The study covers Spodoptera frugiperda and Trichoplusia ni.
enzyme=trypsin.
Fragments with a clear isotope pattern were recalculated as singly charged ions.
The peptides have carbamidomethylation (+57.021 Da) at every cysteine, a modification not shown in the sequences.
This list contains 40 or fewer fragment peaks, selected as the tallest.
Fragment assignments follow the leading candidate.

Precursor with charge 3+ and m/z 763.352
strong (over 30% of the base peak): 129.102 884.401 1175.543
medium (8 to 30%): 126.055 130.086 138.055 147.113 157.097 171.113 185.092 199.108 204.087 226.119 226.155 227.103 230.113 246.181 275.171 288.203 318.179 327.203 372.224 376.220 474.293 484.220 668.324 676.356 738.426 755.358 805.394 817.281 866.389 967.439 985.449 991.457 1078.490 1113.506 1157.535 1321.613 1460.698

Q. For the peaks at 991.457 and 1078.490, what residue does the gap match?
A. A gap of 87.033 fits serine (S), residue mass 87.032.

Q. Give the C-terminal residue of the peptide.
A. Lysine, K.

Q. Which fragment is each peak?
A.
- 1175.543: y11
- 884.401: b8
- 129.102: y1-H2O
- 1078.490: y10
- 147.113: y1
- 991.457: y9
- 985.449: b9
- 1113.506: b10
- 866.389: b8-H2O
- 230.113: internal TQ
- 226.155: internal PK
- 755.358: b7
- 484.220: b9-H2O 2+
- 805.394: y7
- 185.092: internal PS
- 199.108: b2
- 246.181: y2
- 676.356: y6
- 668.324: b6
- 474.293: y4
- 327.203: b3
- 226.119: internal QP
- 227.103: internal PE
- 967.439: b9-H2O
- 130.086: y1-NH3
- 157.097: internal PS-CO
- 171.113: a2
- 1157.535: y11-H2O

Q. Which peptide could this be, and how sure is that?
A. TPKPEDSETQPSGEESDDIVK
Confidence: near certain, 99%

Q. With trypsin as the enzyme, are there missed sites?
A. It has none.

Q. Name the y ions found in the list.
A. y1, y2, y4, y6, y7, y9, y10 and y11.

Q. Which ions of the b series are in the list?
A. b2, b3, b6, b7, b8, b9 and b10.

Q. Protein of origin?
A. SFRICE_003559 (SFRICE_003559, A0A2H1VRT1, Spodoptera frugiperda), residues 194 to 214; it is shared, with other genes numbering 2.